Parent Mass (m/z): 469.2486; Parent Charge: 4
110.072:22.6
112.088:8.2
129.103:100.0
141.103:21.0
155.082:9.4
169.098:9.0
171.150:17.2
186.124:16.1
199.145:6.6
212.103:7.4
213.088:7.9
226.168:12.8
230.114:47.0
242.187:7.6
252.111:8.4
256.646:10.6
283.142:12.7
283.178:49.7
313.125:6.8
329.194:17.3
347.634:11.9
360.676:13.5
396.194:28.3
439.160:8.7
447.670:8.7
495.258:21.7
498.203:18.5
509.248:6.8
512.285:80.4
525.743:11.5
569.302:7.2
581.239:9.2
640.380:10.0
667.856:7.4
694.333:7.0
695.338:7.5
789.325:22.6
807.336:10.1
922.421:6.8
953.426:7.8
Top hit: APGGASVHNAMQLKPGKPN
Match confidence: probable
Molecular formula: C80H132N26O24S
Calculated mass: 1872.9629 Da
Precursor error: +1.3 ppm
Explained intensity: 55%
Backbone bonds with an ion: 7 of 18
Protein's organism: Homo sapiens
Order taken from the database: A1-P2, A5-V7, H8-N9, A10-L13, P15-K17, P18-N19
Marked peaks: y5 512.285, internal-KPG 283.178, y2 230.114, b9²⁺ 396.194, immonium H 110.072, y5-NH3 495.258, a2 141.103, internal-GK 186.124, b4 283.142, y5²⁺ 256.646, y6 640.380, internal-PG 155.082, b2 169.098, internal-HN 252.111, y2-NH3 213.088, internal-LK 242.187, y12²⁺ 667.856, y2-H2O 212.103, y17³⁺ 569.302

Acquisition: Sample from Homo sapiens. Fragmentation was done with HCD.